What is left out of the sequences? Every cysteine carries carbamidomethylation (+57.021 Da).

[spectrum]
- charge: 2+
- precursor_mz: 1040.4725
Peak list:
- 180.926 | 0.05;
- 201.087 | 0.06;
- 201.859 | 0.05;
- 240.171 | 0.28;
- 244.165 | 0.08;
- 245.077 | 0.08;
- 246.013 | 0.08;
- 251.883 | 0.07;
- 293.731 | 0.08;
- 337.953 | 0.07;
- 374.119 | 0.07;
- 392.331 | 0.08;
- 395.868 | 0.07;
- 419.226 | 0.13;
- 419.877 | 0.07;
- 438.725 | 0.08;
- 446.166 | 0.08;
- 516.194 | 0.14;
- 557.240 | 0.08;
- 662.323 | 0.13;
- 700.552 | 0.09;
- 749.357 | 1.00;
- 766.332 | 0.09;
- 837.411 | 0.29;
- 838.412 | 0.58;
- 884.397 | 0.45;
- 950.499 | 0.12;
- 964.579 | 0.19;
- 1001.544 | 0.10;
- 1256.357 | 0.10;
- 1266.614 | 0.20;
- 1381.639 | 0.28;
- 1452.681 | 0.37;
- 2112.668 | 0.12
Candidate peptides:
#1 DEEAALADAEDIPYESSVR [0.90]
Modified residues: none
Molecular formula: C87H134N22O37
Calculated mass: 2078.9280 Da
Precursor mass error: +1.2 ppm
Explained intensity: 12%
Backbone bonds with an ion: 5 of 18
Protein's organism: Mus musculus
Stretches of unproven order: D1-E2, L6-D11, P13-R19
Fragment annotation:
837.411	y7
950.499	y8
245.077	b2
374.119	b3
516.194	b5

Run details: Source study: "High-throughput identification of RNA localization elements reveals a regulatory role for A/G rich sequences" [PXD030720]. The sample was sourced from Mus musculus. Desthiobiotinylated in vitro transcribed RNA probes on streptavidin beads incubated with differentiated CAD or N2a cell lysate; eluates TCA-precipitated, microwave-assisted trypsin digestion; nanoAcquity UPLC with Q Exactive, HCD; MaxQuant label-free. Digestion enzyme: trypsin. MS used: Q Exactive HF. Fragments with a clear isotope pattern were recalculated as singly charged ions.